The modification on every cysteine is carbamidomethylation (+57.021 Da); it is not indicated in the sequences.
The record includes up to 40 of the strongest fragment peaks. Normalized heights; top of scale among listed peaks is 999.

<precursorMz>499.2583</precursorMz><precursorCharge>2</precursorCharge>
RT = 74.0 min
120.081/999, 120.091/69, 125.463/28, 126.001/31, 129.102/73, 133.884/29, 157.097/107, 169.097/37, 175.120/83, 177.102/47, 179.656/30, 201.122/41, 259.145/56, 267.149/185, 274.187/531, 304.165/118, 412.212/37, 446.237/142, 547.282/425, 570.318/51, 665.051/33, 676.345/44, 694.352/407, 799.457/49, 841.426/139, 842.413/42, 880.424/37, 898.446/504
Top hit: VGFFTGDVR, confident, 99%
Elemental formula: C46H68N12O13
Error: -0.8 ppm
Intensity explained: 83%
Cleavages seen: 7 of 8
Source protein: Long-chain-fatty-acid--CoA ligase (BV898_00130, A0A1W0XEZ0)
Precursor neutral mass: 996.502 Da
Stretches of unproven order: G6-D7
Ion assignments:
mz,ion
120.081,imm. F
274.187,y2
898.446,y8
547.282,y5
694.352,y6
446.237,y4
841.426,y7
304.165,b3
157.097,b2
175.120,y1
129.102,a2
676.345,y6-H2O
412.212,y7-H2O++
880.424,y8-H2O

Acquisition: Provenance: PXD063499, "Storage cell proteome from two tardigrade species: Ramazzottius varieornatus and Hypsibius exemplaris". Organisms in this study: Ramazzottius varieornatus and Hypsibius exemplaris. Sample details: material: storage cells; treatment: starved 48 h. Digestion protease: trypsin. Measured on Orbitrap Exploris 480 (HCD).